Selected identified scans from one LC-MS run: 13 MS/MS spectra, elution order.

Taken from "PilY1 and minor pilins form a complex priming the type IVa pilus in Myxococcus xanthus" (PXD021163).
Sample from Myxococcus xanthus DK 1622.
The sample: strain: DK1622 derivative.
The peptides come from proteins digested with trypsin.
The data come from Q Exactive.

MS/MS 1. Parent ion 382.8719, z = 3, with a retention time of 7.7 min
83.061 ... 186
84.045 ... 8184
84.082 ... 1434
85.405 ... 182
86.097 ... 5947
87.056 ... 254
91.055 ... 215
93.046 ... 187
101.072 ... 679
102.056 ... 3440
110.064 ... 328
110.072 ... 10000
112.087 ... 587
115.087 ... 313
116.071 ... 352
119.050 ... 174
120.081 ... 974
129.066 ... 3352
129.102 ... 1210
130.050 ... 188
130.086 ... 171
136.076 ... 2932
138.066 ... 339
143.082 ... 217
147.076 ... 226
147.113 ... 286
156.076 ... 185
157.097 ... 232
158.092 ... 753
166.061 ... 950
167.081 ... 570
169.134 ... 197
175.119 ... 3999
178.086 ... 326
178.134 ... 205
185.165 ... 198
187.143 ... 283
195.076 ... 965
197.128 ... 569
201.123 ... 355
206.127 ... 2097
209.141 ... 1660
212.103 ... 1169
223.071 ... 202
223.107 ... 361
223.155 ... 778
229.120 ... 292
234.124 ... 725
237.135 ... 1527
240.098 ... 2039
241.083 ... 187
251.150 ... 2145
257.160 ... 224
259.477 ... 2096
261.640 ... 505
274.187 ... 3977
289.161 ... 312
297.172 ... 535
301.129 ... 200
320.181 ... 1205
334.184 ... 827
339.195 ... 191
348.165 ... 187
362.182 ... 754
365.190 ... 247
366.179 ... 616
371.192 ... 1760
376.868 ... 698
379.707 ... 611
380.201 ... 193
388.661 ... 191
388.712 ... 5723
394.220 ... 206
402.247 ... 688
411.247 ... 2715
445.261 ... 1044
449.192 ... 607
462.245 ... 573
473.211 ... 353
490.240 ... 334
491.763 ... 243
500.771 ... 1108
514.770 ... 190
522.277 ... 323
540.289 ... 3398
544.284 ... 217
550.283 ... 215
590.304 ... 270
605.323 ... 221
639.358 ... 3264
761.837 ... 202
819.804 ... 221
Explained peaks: 175.119 is y1 +R; 274.187 is y2 +V; 411.247 is y3 +H; 206.127 is y3++; 540.289 is y4 +E; 639.358 is y5 +V; 320.181 is y5++; 388.712 is y6++ +H; 259.477 is y6+++; 297.172 is y7+++ +L; 371.192 is b3 +EQL; 158.092 is y1-NH3; 257.160 is y2-NH3; 394.220 is y3-NH3; 522.277 is y4-H2O; 261.640 is y4-H2O++; 379.707 is y6-H2O++; 380.201 is y6-NH3++; 500.771 is y8-NH3++; 240.098 is b2-H2O; 241.083 is b2-NH3; 490.240 is b4-H2O; 102.056 is a1; 376.868 is precursor-H2O+++; 201.123 is internal VE-CO; 209.141 is internal HV-CO; 223.155 is internal LH-CO; 229.120 is internal VE; 237.135 is internal HV; 251.150 is internal LH; 348.165 is internal HVE-H2O; 366.179 is internal HVE; 84.045 is imm E-H2O; 86.097 is imm L/I; 101.072 is imm Q; 110.072 is imm H; 112.087 is imm R-NH3
Interpretation: EQLHVEHVR
Confidence: confident, 99%
Taxon: Myxococcus xanthus
Observed mass: 1145.594 Da

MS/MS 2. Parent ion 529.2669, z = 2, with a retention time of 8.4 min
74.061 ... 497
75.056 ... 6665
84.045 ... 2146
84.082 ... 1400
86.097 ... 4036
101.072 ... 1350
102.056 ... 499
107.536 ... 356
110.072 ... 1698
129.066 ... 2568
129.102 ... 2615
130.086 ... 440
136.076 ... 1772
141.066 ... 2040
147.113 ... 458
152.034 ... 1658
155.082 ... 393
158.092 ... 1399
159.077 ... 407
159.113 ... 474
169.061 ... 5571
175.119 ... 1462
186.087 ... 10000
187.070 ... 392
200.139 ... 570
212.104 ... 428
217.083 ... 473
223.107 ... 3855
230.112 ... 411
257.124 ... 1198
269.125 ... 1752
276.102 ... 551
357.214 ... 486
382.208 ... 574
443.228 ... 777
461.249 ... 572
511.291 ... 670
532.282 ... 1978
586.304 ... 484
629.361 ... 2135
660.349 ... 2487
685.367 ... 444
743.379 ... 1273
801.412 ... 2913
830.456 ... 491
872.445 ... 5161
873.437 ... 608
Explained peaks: 147.113 is y1 +K; 629.361 is y6; 801.412 is y8 +GD; 872.445 is y9 +A; 186.087 is b2 +GQ; 257.124 is b3 +A; 129.102 is y1-H2O; 130.086 is y1-NH3; 357.214 is y3-NH3; 511.291 is y5-NH3; 169.061 is b2-NH3; 158.092 is a2; 129.066 is internal AG; 155.082 is internal PG; 217.083 is internal DT; 269.125 is internal PGN; 382.208 is internal PGNL; 74.061 is imm T; 84.045 is imm Q-NH3; 84.082 is imm K-NH3; 86.097 is imm L/I; 101.072 is imm Q
Interpretation: GQAGDTPGNLK
Confidence: fairly confident, 90%
Taxon: Myxococcus xanthus
Observed mass: 1056.519 Da

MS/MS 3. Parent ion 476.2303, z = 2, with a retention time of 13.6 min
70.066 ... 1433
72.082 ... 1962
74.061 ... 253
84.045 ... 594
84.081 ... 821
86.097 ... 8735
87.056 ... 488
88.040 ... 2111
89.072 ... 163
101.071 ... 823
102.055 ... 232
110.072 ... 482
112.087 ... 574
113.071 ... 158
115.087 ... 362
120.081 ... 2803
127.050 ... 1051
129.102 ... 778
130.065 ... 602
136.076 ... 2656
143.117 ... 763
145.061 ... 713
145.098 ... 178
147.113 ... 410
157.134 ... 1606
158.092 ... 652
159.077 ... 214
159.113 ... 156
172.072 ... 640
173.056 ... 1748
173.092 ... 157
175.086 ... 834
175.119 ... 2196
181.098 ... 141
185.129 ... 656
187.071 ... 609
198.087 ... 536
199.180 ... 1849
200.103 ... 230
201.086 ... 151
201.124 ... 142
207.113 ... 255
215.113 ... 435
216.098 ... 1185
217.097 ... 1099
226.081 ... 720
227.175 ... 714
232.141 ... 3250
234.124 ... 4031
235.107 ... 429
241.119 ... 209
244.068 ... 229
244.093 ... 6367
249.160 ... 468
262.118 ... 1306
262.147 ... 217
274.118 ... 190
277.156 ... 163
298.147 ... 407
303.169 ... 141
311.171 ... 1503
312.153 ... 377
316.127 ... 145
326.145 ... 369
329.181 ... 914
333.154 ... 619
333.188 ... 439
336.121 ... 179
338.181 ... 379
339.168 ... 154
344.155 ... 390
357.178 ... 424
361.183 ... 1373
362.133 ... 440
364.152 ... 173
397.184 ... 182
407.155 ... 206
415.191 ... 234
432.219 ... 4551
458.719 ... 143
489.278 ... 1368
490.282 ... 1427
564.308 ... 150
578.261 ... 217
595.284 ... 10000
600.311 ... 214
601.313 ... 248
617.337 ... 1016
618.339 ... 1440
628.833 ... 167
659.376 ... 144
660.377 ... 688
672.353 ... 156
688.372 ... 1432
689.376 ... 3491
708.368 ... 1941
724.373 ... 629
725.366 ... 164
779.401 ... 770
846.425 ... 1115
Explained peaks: 175.119 is y1 +R; 232.141 is y2 +G; 361.183 is y3 +E; 432.219 is y4 +A; 595.284 is y5 +Y; 298.147 is y5++; 708.368 is y6 +L; 779.401 is y7 +A; 173.056 is b2 +GD; 244.093 is b3 +A; 357.178 is b4 +L; 158.092 is y1-NH3; 215.113 is y2-NH3; 344.155 is y3-NH3; 415.191 is y4-NH3; 578.261 is y5-NH3; 226.081 is b3-H2O; 339.168 is b4-H2O; 145.061 is a2; 216.098 is a3; 329.181 is a4; 157.134 is internal AL-CO; 159.077 is internal DA-CO; 173.092 is internal AE-CO; 185.129 is internal AL; 187.071 is internal DA; 201.086 is internal AE; 207.113 is internal YA-CO; 235.107 is internal YA; 249.160 is internal LY-CO; 277.156 is internal LY; 364.152 is internal YAE; 84.045 is imm E-H2O; 86.097 is imm L/I; 88.040 is imm D; 102.055 is imm E; 112.087 is imm R-NH3; 136.076 is imm Y
Interpretation: GDALYAEGR
Confidence: confident, 99%
Taxon: Myxococcus xanthus
Observed mass: 950.446 Da
Further peaks fit a co-eluting peptide: NFAQGVASR (2+, m/z 475.25): 262.118 is b2; 333.154 is b3; 333.188 is y3; 489.278 is y5; 617.337 is y6; 688.372 is y7

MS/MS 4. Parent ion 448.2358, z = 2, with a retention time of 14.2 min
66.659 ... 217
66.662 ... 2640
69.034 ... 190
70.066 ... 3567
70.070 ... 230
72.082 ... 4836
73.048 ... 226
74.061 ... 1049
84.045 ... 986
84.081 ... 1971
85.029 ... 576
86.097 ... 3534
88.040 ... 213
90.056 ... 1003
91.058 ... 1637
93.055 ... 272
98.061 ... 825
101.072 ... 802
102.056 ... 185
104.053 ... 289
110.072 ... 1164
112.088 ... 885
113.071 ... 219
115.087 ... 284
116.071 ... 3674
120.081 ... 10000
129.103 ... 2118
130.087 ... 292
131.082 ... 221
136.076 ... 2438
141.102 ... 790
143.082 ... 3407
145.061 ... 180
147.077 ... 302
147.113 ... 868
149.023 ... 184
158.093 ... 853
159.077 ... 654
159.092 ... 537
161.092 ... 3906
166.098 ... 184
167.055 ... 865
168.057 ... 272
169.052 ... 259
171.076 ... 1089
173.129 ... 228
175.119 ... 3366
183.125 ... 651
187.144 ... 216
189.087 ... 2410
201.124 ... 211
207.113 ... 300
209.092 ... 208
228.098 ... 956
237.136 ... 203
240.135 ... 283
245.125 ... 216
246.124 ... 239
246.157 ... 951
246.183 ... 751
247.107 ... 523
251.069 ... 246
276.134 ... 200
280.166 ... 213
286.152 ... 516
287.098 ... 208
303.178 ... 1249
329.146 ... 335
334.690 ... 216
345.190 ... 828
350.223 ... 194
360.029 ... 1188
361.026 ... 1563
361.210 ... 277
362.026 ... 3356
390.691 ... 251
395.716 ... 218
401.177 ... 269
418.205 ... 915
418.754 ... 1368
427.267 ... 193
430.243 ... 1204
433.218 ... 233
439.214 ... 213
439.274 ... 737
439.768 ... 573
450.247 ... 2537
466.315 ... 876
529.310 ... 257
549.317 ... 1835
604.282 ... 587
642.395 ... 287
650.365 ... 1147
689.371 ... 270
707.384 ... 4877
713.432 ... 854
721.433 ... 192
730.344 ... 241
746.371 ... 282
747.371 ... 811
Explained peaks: 175.119 is y1 +R; 303.178 is y2 +Q; 450.247 is y3 +F; 549.317 is y4 +V; 650.365 is y5 +T; 707.384 is y6 +G; 189.087 is b2 +ST; 158.093 is y1-NH3; 286.152 is y2-NH3; 433.218 is y3-NH3; 689.371 is y6-H2O; 345.190 is y6-H2O++; 395.716 is y7-H2O++; 171.076 is b2-H2O; 228.098 is b3-H2O; 329.146 is b4-H2O; 161.092 is a2; 72.082 is imm V; 74.061 is imm T; 84.045 is imm Q-NH3; 101.072 is imm Q; 112.088 is imm R-NH3; 120.081 is imm F
Interpretation: STGTVFQR
Confidence: confident, 99%
Taxon: Myxococcus xanthus
Observed mass: 894.457 Da

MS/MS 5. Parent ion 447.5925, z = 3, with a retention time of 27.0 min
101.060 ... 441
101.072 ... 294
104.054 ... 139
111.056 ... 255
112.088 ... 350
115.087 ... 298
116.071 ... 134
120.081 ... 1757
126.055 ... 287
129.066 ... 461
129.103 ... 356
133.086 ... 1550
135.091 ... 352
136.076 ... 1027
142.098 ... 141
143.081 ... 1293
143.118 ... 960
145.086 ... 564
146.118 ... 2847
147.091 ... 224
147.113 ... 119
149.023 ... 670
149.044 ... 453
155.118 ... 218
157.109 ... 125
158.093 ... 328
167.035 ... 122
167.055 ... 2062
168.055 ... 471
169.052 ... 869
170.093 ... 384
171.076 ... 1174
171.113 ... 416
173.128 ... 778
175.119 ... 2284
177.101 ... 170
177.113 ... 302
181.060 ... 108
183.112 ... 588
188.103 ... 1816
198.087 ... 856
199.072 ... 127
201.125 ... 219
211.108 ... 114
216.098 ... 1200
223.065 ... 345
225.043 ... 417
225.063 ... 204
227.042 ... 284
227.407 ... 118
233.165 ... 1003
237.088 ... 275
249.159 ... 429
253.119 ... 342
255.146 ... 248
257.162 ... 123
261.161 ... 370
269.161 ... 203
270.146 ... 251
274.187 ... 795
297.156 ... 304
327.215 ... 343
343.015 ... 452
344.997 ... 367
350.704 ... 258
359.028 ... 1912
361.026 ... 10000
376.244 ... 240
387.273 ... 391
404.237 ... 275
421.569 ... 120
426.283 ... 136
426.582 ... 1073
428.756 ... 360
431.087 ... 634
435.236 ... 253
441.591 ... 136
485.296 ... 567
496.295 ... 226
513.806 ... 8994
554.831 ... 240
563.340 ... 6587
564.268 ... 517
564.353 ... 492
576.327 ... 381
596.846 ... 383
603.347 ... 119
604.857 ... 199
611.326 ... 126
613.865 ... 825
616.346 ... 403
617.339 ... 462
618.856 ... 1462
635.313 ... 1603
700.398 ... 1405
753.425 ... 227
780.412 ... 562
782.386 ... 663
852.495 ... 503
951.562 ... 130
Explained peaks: 175.119 is y1 +R; 274.187 is y2 +V; 387.273 is y3 +L; 603.347 is y5 +SE; 700.398 is y6 +P; 350.704 is y6++; 428.756 is y7++ +R; 485.296 is y8++ +L; 513.806 is y9++ +G; 563.340 is y10++ +V; 613.865 is y11++ +T; 216.098 is b2 +NT; 157.109 is y1-H2O; 158.093 is y1-NH3; 257.162 is y2-NH3; 554.831 is y10-NH3++; 604.857 is y11-H2O++; 198.087 is b2-H2O; 199.072 is b2-NH3; 297.156 is b3-H2O; 188.103 is a2; 441.591 is precursor-H2O+++; 327.215 is internal GLR; 426.283 is internal VGLR; 112.088 is imm R-NH3
Interpretation: NTVGLRPSELVR
Confidence: confident, 99%
Taxon: Myxococcus xanthus
Observed mass: 1339.756 Da

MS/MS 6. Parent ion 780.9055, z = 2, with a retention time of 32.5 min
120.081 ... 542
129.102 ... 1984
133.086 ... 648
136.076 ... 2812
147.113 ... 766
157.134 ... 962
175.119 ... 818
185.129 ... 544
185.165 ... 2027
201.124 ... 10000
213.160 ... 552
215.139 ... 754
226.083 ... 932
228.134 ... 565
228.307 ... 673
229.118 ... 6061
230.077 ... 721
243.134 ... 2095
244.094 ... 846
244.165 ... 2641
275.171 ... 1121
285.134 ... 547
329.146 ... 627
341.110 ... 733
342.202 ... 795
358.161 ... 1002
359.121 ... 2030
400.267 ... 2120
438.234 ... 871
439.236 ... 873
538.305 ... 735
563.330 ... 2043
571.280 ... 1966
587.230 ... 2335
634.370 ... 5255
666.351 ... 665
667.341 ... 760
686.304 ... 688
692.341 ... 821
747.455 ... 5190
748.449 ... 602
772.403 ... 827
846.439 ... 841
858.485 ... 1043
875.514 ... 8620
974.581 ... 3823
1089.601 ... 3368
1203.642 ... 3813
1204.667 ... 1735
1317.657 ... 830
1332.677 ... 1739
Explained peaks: 147.113 is y1 +K; 244.165 is y2 +P; 400.267 is y3 +R; 563.330 is y4 +Y; 634.370 is y5 +A; 747.455 is y6 +L; 875.514 is y7 +Q; 974.581 is y8 +V; 1089.601 is y9 +D; 1203.642 is y10 +N; 1332.677 is y11 +E; 229.118 is b2 +DL; 358.161 is b3 +E; 587.230 is b5 +ND; 686.304 is b6 +V; 1317.657 is b11; 129.102 is y1-H2O; 858.485 is y7-NH3; 201.124 is a2; 772.403 is precursor-NH3++; 157.134 is internal LA-CO; 185.129 is internal LA; 215.139 is internal LE-CO; 226.083 is internal EN-H2O; 228.134 is internal VQ; 230.077 is internal ND; 243.134 is internal LE; 244.094 is internal EN; 329.146 is internal NDV; 341.110 is internal END-H2O; 359.121 is internal END; 136.076 is imm Y
Interpretation: DLENDVQLAYRPK
Confidence: confident, 99%
Taxon: Myxococcus xanthus
Observed mass: 1559.796 Da

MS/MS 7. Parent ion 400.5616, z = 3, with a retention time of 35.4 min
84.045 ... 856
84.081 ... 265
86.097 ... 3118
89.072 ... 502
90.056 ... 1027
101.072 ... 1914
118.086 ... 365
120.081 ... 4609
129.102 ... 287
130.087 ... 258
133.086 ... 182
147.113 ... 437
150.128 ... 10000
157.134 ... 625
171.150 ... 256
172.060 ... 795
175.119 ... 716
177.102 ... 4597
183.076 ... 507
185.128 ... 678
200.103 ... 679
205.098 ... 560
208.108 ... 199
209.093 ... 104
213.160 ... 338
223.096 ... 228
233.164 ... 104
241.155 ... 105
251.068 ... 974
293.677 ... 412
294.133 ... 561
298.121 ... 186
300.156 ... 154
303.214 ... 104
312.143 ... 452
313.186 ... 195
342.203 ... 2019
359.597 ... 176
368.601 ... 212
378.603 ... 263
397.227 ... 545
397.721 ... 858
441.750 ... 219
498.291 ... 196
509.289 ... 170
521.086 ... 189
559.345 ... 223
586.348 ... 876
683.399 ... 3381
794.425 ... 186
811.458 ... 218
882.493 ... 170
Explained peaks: 175.119 is y1 +R; 303.214 is y2 +K; 586.348 is y4 +PW; 293.677 is y4++; 683.399 is y5 +P; 342.203 is y5++; 811.458 is y6 +Q; 882.493 is y7 +A; 441.750 is y7++; 498.291 is y8++ +L; 205.098 is b2 +GF; 794.425 is y6-NH3; 397.721 is y6-NH3++; 177.102 is a2; 157.134 is internal LA-CO; 185.128 is internal LA; 200.103 is internal AQ; 313.186 is internal LAQ; 509.289 is internal PPWK; 84.045 is imm Q-NH3; 84.081 is imm K-NH3; 86.097 is imm L/I; 101.072 is imm Q; 120.081 is imm F
Interpretation: GFLAQPPWKR
Confidence: confident, 99%
Taxon: Myxococcus xanthus
Observed mass: 1198.663 Da

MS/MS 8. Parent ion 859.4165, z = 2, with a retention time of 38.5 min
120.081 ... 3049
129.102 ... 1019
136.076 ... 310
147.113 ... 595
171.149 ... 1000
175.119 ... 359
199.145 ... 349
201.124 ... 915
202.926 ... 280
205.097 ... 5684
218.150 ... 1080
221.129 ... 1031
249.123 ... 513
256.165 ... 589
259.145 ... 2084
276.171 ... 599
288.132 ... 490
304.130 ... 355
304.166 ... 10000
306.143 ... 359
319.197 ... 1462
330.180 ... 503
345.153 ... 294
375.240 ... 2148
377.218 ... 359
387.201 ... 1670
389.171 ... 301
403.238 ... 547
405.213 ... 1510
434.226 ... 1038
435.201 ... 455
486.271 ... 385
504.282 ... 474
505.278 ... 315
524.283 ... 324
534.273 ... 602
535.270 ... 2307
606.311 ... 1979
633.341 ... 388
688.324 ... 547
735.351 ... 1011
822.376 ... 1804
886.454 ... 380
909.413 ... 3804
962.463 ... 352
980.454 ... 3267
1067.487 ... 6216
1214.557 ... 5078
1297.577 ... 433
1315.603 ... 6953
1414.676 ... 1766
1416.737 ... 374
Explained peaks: 147.113 is y1 +K; 218.150 is y2 +A; 319.197 is y3 +T; 434.226 is y4 +D; 535.270 is y5 +T; 606.311 is y6 +A; 735.351 is y7 +E; 822.376 is y8 +S; 909.413 is y9 +S; 980.454 is y10 +A; 1067.487 is y11 +S; 1214.557 is y12 +F; 1315.603 is y13 +T; 1414.676 is y14 +V; 205.097 is b2 +FG; 304.166 is b3 +V; 403.238 is b4 +V; 504.282 is b5 +T; 129.102 is y1-H2O; 201.124 is y2-NH3; 1297.577 is y13-H2O; 486.271 is b5-H2O; 633.341 is b6-H2O; 276.171 is a3; 375.240 is a4; 171.149 is internal VV-CO; 199.145 is internal VV; 221.129 is internal TF-CO; 249.123 is internal TF; 256.165 is internal GVV; 288.132 is internal FSA-H2O; 306.143 is internal FSA; 120.081 is imm F
Interpretation: FGVVTFSASSEATDTAK
Confidence: confident, 99%
Taxon: Myxococcus xanthus
Observed mass: 1716.818 Da

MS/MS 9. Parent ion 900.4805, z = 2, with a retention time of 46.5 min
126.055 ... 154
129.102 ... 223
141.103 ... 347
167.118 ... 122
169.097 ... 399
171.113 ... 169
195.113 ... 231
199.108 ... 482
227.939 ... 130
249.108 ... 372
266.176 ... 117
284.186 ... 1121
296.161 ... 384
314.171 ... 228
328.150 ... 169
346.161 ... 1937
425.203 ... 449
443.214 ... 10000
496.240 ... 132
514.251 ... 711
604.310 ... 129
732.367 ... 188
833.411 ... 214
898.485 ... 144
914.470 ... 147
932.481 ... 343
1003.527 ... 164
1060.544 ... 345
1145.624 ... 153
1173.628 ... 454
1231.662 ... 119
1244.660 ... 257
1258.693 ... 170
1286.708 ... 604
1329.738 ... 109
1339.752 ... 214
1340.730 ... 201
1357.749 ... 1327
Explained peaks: 249.108 is y2 +TE; 346.161 is y3 +P; 443.214 is y4 +P; 514.251 is y5 +A; 604.310 is b6; 732.367 is b7 +Q; 833.411 is b8 +T; 932.481 is b9 +V; 1060.544 is b10 +Q; 1173.628 is b11 +L; 1286.708 is b12 +I; 1357.749 is b13 +A; 328.150 is y3-H2O; 425.203 is y4-H2O; 496.240 is y5-H2O; 914.470 is b9-H2O; 1340.730 is b13-NH3; 141.103 is internal AP-CO; 167.118 is internal PP-CO; 169.097 is internal AP; 171.113 is internal PT-CO; 195.113 is internal PP; 199.108 is internal PT; 296.161 is internal PPT
Interpretation: VKDGGFQTVQLIAPPTE
Confidence: confident, 99%
Taxon: Myxococcus xanthus
Observed mass: 1798.946 Da

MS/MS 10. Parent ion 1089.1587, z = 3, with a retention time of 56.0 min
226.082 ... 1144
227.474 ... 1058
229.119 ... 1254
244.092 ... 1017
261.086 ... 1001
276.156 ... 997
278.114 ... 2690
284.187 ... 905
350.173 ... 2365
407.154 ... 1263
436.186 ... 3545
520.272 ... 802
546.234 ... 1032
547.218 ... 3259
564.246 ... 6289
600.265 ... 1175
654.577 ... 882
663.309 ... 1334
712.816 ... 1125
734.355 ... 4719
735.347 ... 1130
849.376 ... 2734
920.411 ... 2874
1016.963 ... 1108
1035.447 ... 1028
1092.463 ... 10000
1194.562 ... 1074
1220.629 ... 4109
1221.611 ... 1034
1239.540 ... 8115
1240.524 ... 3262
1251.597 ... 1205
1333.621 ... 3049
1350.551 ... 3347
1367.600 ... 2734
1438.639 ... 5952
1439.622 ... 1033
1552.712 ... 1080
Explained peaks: 276.156 is y2 +EK; 436.186 is y3 +C[Carbamidomethyl]; 564.246 is y4 +Q; 663.309 is y5 +V; 734.355 is y6 +A; 849.376 is y7 +D; 920.411 is y8 +A; 1035.447 is y9 +D; 1092.463 is y10 +G; 1239.540 is y11 +F; 1367.600 is y12 +Q; 1438.639 is y13 +A; 278.114 is b2 +YN; 407.154 is b3 +E; 546.234 is y4-H2O; 547.218 is y4-NH3; 1350.551 is y12-NH3; 261.086 is b2-NH3; 226.082 is internal NE-H2O; 244.092 is internal NE; 350.173 is internal FTT
Interpretation: YNEAGSLFTTADTAGGSALAQFGDADAVQC[Carbamidomethyl]EK
Confidence: fairly confident, 90%
Taxon: Myxococcus xanthus
Observed mass: 3264.454 Da

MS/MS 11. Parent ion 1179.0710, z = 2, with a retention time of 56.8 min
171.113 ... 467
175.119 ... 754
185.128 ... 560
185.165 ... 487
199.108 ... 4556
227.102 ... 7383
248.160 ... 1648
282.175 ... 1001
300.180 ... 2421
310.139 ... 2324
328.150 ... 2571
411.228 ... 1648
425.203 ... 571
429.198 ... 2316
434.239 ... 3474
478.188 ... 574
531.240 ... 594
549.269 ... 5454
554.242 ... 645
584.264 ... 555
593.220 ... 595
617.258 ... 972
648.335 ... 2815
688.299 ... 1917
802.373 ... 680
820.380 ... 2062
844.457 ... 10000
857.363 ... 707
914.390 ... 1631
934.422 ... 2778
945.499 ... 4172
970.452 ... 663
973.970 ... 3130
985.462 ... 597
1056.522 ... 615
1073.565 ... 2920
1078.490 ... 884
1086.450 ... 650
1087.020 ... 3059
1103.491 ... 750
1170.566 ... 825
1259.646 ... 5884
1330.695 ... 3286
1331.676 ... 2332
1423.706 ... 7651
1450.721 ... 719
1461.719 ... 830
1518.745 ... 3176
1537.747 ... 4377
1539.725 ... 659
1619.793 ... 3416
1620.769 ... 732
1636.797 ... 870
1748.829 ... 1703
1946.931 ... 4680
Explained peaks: 248.160 is y2 +TK; 434.239 is y3 +W; 549.269 is y4 +D; 648.335 is y5 +V; 844.457 is y7 +PV; 945.499 is y8 +T; 1073.565 is y9 +Q; 1259.646 is y10 +W; 1330.695 is y11 +A; 1461.719 is y12 +M; 1518.745 is y13 +G; 1619.793 is y14 +T; 1748.829 is y15 +E; 1946.931 is y17 +PT; 973.970 is y17++; 1087.020 is y19++ +PE; 185.128 is b2 +LA; 411.228 is b4 +PE; 1056.522 is y9-NH3; 1078.490 is y19-NH3++; 1170.566 is precursor-NH3++; 171.113 is internal PT-CO; 199.108 is internal PT; 227.102 is internal PE; 310.139 is internal EPT-H2O; 328.150 is internal EPT; 425.203 is internal PEPT; 429.198 is internal PTET; 554.242 is internal PEPTE; 617.258 is internal PTETGM
Interpretation: LAPEPTETGMAWQTPVVDWTK
Confidence: fairly confident, 90%
Taxon: Myxococcus xanthus
Observed mass: 2356.127 Da

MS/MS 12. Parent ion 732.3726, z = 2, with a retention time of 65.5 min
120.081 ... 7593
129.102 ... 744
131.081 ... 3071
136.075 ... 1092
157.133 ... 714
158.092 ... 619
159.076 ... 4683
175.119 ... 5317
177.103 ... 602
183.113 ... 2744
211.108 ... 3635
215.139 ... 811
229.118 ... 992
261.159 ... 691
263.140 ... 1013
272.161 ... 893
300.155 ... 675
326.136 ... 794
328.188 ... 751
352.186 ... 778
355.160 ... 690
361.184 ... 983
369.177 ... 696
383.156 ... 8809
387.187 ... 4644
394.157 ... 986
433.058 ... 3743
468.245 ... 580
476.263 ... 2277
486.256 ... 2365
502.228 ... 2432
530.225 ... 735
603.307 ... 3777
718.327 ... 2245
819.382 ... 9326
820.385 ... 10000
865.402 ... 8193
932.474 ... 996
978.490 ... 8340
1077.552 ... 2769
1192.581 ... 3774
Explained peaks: 175.119 is y1 +R; 361.184 is y3 +AD; 603.307 is y5 +LE; 718.327 is y6 +D; 865.402 is y7 +F; 978.490 is y8 +I; 1077.552 is y9 +V; 1192.581 is y10 +D; 159.076 is b2 +SA; 272.161 is b3 +L; 387.187 is b4 +D; 486.256 is b5 +V; 158.092 is y1-NH3; 369.177 is b4-H2O; 468.245 is b5-H2O; 131.081 is a2; 229.118 is internal LD; 261.159 is internal IF; 300.155 is internal ALD; 328.188 is internal LDV; 120.081 is imm F
Interpretation: SALDVIFDLEADR
Confidence: confident, 99%
Taxon: Myxococcus xanthus
Observed mass: 1462.731 Da

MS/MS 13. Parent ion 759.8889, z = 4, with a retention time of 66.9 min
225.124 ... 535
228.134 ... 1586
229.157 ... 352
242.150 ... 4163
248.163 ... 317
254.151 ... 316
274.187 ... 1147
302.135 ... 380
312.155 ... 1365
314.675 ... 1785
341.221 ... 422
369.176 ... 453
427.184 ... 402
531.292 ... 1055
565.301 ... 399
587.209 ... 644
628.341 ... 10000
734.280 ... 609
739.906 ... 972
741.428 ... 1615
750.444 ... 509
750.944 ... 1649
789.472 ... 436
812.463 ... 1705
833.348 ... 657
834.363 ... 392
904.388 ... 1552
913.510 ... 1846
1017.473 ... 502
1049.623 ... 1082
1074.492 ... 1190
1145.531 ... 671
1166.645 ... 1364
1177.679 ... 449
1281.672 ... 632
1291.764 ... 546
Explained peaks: 274.187 is y2 +VR; 531.292 is y5 +GAE; 628.341 is y6 +P; 314.675 is y6++; 741.428 is y7 +L; 812.463 is y8 +A; 913.510 is y9 +T; 1166.645 is y12 +GPV; 1281.672 is y13 +D; 242.150 is b2 +LQ; 1074.492 is b10; 1145.531 is b11 +A; 225.124 is b2-NH3; 254.151 is internal GPV; 302.135 is internal SVD; 312.155 is internal VDP; 369.176 is internal PVDG; 427.184 is internal DPVD; 565.301 is internal PVDGPV; 587.209 is internal PGMDAD
Interpretation: LQPGMDADFVALSVDPVDGPVTALPGAEVR
Confidence: fairly confident, 90%
Taxon: Myxococcus xanthus
Observed mass: 3035.526 Da